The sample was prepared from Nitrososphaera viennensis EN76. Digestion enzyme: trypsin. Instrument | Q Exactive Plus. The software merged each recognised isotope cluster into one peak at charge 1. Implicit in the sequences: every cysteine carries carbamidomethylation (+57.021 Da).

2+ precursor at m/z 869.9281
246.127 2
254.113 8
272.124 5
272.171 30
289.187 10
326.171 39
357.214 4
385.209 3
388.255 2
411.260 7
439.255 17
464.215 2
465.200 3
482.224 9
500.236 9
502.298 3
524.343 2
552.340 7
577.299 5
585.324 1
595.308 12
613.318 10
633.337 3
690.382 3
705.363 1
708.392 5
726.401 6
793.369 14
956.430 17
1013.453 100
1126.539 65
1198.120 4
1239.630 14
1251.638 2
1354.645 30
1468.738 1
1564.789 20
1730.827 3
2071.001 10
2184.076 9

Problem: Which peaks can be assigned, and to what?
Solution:
289.187 y3 +AAK
388.255 y4 +V
502.298 y5 +N
633.337 y6 +M
793.369 y7 +C
956.430 y8 +Y
1013.453 y9 +G
1126.539 y10 +L
1239.630 y11 +I
1354.645 y12 +D
1564.789 y14 +PI
272.124 b3 +SSP
385.209 b4 +I
500.236 b5 +D
613.318 b6 +I
726.401 b7 +L
254.113 b3-H2O
482.224 b5-H2O
595.308 b6-H2O
708.392 b7-H2O
357.214 a4
585.324 a6
326.171 internal-PID
439.255 internal-PIDI
552.340 internal-PIDIL

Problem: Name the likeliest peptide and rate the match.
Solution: SSPIDILGYCMNVAAK
Match confidence: high

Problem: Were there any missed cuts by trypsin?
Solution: Count: 0.

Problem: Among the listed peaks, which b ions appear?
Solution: b3, b4, b5, b6 and b7.